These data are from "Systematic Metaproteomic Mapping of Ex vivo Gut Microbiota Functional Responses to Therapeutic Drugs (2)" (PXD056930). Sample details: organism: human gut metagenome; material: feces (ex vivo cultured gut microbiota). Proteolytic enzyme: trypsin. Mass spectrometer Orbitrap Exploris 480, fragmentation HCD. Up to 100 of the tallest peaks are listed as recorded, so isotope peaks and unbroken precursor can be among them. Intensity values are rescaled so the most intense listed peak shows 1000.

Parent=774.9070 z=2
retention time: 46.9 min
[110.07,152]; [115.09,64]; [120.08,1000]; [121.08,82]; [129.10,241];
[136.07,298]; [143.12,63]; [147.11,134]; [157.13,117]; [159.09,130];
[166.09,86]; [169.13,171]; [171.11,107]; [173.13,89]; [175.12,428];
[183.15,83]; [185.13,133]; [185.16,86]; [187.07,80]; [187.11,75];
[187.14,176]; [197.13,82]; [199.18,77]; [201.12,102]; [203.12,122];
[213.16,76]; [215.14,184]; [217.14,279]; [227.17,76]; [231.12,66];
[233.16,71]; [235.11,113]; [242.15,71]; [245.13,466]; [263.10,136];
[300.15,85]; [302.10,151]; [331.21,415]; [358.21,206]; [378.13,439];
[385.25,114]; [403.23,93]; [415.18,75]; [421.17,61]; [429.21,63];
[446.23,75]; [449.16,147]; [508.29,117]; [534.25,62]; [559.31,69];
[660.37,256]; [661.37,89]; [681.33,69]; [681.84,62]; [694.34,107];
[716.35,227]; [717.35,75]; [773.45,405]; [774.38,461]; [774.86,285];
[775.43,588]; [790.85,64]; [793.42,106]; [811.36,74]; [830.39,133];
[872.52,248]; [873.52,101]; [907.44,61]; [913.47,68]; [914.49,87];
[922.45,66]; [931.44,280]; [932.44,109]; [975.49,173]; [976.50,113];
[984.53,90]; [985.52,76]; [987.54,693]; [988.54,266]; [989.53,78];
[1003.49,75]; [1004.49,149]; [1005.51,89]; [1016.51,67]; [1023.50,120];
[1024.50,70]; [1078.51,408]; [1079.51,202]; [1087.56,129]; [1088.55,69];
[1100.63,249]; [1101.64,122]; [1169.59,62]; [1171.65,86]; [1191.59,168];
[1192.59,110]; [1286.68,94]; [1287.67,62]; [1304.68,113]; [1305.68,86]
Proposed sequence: FDDALDVITIDGVR
Match probability: 0.90
Modifications: none; Elemental formula: C68H109N17O24; Explained intensity: 35%; Measured neutral mass: 1547.799 Da
Matched peaks: imm. F 120.08, y9 987.54, b3 378.13, y1 175.12, y3 331.21, y9 iso1 988.54, y6 660.37, y10 1100.63, y8 872.52, int(DDA) 302.10, b4 449.16, b2 263.10, y10 iso1 1101.64, a2 235.11, y8 iso1 873.52, y12 1286.68, y6 iso1 661.37, y11 1171.65, int(DAL) 300.15, imm. F iso1 121.08, int(DDAL) 415.18, y4 446.23, y5 559.31, y4-NH3 429.21, y12 iso1 1287.67, a4 421.17